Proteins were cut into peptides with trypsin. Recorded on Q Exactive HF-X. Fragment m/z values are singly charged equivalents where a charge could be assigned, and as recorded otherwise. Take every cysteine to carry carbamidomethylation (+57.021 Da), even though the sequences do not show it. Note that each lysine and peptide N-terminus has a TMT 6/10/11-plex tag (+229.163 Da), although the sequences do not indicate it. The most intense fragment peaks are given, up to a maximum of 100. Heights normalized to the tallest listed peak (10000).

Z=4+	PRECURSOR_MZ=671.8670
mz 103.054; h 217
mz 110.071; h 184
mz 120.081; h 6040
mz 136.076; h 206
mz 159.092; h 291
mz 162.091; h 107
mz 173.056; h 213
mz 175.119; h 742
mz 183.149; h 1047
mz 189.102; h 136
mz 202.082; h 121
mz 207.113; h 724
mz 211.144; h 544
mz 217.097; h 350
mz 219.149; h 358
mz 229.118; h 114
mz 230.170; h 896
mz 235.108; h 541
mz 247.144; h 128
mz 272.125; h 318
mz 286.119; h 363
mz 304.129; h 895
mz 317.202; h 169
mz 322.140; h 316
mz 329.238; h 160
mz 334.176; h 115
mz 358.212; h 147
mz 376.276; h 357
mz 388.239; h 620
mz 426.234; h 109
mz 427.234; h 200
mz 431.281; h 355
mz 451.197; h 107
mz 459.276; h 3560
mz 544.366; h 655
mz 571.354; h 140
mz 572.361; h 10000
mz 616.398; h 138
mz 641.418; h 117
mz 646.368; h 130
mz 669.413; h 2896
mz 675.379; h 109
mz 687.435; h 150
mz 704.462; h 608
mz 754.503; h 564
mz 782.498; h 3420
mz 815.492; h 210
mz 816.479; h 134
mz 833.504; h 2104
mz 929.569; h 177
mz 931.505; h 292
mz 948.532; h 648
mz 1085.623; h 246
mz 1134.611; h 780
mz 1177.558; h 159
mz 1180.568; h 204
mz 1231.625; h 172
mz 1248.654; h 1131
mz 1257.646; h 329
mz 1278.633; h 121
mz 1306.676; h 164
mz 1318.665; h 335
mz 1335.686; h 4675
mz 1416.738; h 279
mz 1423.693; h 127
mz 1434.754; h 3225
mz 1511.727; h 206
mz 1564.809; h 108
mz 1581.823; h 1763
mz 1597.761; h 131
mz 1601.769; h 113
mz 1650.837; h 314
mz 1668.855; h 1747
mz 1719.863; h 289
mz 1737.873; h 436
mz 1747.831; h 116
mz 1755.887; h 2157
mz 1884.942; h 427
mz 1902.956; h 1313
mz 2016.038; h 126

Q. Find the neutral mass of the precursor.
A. Neutral mass = 4 × (m/z − 1.00728) = 2683.439 Da.

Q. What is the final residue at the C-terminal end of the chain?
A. Arginine, symbol R.

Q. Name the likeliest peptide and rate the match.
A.
* SAALPIFSSFVSNWDEATKR - 99%

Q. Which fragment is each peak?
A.
120.081  imm F
159.092  imm W
175.119  y1
183.149  LP-CO internal
202.082  SN internal
207.113  FS-CO internal
211.144  LP internal
217.097  FS-H2O internal
219.149  FV-CO internal
230.170  cleaved tag
235.108  FS internal
247.144  FV internal
304.129  FSS-H2O internal
317.202  b1
322.140  FSS internal
334.176  SFV internal
358.212  PIF internal
388.239  b2
431.281  a3
459.276  b3
544.366  a4
572.361  b4
616.398  y3-NH3
641.418  a5
669.413  b5
687.435  y4-NH3
704.462  y4
754.503  a6
782.498  b6
815.492  y5-H2O
816.479  y5-NH3
833.504  y5
929.569  b7
931.505  y6-NH3
948.532  y6
1085.623  b9-H2O
1134.611  y7
1231.625  y8-NH3
1248.654  y8
1318.665  y9-NH3
1335.686  y9
1416.738  y10-H2O
1434.754  y10
1564.809  y11-NH3
1581.823  y11
1650.837  y12-H2O
1668.855  y12
1737.873  y13-H2O
1755.887  y13
1884.942  y14-H2O
1902.956  y14
2016.038  y15

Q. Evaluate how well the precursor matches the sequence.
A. Calculation gives m/z 671.8667, hence an error of +0.5 ppm.